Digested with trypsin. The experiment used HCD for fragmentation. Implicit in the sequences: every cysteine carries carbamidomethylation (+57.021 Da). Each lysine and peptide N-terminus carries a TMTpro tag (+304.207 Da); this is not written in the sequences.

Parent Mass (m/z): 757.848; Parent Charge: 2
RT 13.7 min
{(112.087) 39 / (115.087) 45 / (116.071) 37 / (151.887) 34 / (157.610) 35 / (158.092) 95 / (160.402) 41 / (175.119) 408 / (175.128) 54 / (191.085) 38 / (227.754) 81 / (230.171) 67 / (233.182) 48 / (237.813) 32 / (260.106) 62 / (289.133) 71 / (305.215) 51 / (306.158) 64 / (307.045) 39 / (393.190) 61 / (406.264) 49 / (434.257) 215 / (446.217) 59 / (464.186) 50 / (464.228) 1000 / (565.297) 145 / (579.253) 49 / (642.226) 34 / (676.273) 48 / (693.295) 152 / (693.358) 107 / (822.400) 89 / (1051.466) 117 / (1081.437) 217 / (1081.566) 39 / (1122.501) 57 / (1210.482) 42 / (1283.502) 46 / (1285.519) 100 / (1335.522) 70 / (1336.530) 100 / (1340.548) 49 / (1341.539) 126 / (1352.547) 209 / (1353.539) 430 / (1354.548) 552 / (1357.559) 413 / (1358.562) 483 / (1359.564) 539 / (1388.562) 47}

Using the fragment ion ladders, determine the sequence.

Neutral precursor mass: 1513.681 Da, from m/z 757.848 at charge 2+.

y ions, from the C-terminus, starting at water plus a proton (19.018):
y1 175.119: +156.101 = R
y2 306.158: +131.039 = M
y3 393.190: +87.032 = S
y4 464.228: +71.038 = A
y5 579.253: +115.025 = D
y6 693.295: +114.042 = N
y? 1081.437: +388.142 = a gap that this step does not resolve
Taking the last y ion from MH+ leaves 433.25 = E with the terminal +304.21

Stepping through the b ions from the N-terminus, beginning from a proton (1.007):
b1 434.257: +433.250 = E with the terminal +304.21
b2 565.297: +131.040 = M
b3 693.358: +128.061 = Q
b4 822.400: +129.042 = E
b6 1051.466: +229.066 = a gap that fits D + N (order open)
b7 1122.501: +71.035 = A
Beyond the last b ion, up to the whole peptide (MH+, less water): 374.18 = a gap that this step does not resolve

The spectrum matches EMQENDASMR, whose calculated mass is 1513.683 Da.

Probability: 0.99
Peak annotations: Imm-R-NH3 (112.087) | y1-NH3 (158.092) | y1 (175.119) | int. MQ (260.106) | y2-NH3 (289.133) | cleaved tag (305.215) | y2 (306.158) | y3 (393.190) | a1 (406.264) | b1 (434.257) | y4-H2O (446.217) | y4 (464.228) | b2 (565.297) | y5 (579.253) | y6-NH3 (676.273) | y6 (693.295) | b3 (693.358) | b4 (822.400) | b6 (1051.466) | y9 (1081.437) | b7 (1122.501)